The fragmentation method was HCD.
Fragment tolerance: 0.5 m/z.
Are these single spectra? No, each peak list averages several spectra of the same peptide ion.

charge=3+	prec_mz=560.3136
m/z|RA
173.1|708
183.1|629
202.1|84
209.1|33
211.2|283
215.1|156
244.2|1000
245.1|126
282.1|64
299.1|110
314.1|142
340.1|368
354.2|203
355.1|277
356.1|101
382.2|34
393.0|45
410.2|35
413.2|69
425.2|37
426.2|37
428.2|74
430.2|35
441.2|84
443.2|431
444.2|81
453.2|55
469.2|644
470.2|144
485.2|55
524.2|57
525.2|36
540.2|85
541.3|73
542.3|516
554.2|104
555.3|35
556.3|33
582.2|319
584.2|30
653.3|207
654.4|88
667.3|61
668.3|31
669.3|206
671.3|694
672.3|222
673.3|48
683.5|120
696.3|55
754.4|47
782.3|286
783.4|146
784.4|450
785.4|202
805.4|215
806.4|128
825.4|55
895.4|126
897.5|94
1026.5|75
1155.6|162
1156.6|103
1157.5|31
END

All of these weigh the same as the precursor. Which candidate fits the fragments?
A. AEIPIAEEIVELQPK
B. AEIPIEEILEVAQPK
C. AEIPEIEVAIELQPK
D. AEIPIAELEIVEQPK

Candidate B.

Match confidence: 0.99
What each peak is: 244.2 is y2, 443.2 is y4, 542.3 is y5, 671.3 is y6, 784.4 is y7, 897.5 is y8, 1026.5 is y9, 1155.6 is y10, 683.5 is y12^2, 314.1 is b3, 653.3 is b6, 782.3 is b7, 895.4 is b8, 354.2 is y3-H2O, 355.1 is y3-NH3, 425.2 is y4-H2O, 426.2 is y4-NH3, 173.1 is a2, 554.2 is parent-H2O^3, 444.2 is y4 13C, 672.3 is y6 13C, 783.4 is b7 13C, 785.4 is y7 13C, 1156.6 is y10 13C